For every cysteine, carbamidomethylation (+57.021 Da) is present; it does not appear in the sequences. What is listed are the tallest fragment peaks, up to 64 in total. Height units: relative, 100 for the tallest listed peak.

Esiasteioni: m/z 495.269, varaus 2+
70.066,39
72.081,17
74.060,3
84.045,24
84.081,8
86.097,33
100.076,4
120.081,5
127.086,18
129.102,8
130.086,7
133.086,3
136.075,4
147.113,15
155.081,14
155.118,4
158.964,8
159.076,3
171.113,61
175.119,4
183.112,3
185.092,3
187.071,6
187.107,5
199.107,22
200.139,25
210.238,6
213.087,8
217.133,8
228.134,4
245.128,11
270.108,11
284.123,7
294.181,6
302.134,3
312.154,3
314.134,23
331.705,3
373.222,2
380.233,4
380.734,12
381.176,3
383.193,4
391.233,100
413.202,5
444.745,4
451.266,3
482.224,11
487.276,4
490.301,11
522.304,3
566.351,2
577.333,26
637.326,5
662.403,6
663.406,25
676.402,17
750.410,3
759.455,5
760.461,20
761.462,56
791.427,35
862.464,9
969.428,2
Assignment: (+26)-TADVSVPFK - 0.80
Precursor neutral mass: 988.523 Da
Fragment matches:
70.066	immonium P
72.081	immonium V
74.060	immonium T
84.081	immonium K-NH3
100.076	a1
120.081	immonium F
129.102	y1-H2O
130.086	y1-NH3
147.113	y1
159.076	AD-CO internal
171.113	a2
187.071	AD internal
187.107	VS internal
199.107	b2
217.133	PF-CO internal
245.128	PF internal
284.123	DVS-H2O internal
294.181	y2
302.134	DVS internal
314.134	b3
373.222	y3-H2O
391.233	y3
413.202	b4
482.224	b5-H2O
490.301	y4
577.333	y5
676.402	y6
791.427	y7
862.464	y8

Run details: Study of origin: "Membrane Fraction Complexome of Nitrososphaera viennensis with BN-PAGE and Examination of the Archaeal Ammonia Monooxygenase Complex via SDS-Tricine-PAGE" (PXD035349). The sample derives from Nitrososphaera viennensis EN76. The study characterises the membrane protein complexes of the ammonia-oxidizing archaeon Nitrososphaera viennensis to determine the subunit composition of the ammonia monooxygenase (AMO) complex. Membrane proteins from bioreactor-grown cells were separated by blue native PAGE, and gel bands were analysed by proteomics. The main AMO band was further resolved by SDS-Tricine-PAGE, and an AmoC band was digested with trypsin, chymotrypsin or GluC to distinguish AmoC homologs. Recorded for this sample: strain: EN76; material: membrane fraction; medium: freshwater medium with ammonium chloride and pyruvate; setting: continuous bioreactor culture; extract: n-dodecyl-beta-D-maltoside solubilised membrane proteins, gel bands. The sample was digested using trypsin. The spectra were recorded on Q Exactive HF. Processing: isotope clusters collapsed and converted to charge 1; other peaks left as measured.